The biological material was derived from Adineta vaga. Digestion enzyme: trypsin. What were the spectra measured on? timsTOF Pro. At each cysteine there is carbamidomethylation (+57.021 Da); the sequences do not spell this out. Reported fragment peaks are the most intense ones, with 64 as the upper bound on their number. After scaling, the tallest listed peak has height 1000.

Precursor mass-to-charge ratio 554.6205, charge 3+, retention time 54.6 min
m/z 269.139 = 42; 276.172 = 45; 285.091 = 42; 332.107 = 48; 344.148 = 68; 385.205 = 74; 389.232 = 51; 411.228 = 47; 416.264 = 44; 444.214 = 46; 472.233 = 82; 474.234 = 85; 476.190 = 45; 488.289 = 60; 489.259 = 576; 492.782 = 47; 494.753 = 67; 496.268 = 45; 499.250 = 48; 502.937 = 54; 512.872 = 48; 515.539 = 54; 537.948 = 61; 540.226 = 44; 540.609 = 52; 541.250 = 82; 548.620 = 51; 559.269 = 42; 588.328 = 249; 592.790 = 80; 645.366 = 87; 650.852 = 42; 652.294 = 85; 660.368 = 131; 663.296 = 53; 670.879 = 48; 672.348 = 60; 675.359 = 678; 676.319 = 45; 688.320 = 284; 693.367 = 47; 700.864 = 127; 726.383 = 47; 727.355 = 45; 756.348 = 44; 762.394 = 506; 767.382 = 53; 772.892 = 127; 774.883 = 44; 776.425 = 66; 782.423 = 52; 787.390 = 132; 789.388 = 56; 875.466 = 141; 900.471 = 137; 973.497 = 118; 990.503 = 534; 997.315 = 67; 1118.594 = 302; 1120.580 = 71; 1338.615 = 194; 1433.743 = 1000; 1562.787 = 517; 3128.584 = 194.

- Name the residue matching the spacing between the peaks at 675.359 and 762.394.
  The gap amounts to 87.035; the matching residue is serine (S) at residue mass 87.032.

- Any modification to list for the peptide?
  No modification to report.

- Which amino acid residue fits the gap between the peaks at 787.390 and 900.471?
  Subtraction gives 113.081, which matches the residue mass of leucine or isoleucine (L/I) (113.084).

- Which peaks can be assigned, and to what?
  y12 = 1433.743 | y5 = 675.359 | y3 = 489.259 | y8 = 990.503 | y13 = 1562.787 | y6 = 762.394 | y9 = 1118.594 | y4 = 588.328 | b8 = 900.471 | b7 = 787.390 | y13-18^2 = 772.892 | y3-17 = 472.233 | b3 = 344.148 | prec-18^3 = 548.620 | y11-18^2 = 650.852

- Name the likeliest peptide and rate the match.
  {"VEDSIKDLSSVQWR": 0.99}

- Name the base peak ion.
  The signal at m/z 1433.743 corresponds to y12, namely the last 12 residues (DSIKDLSSVQWR), charge 1+.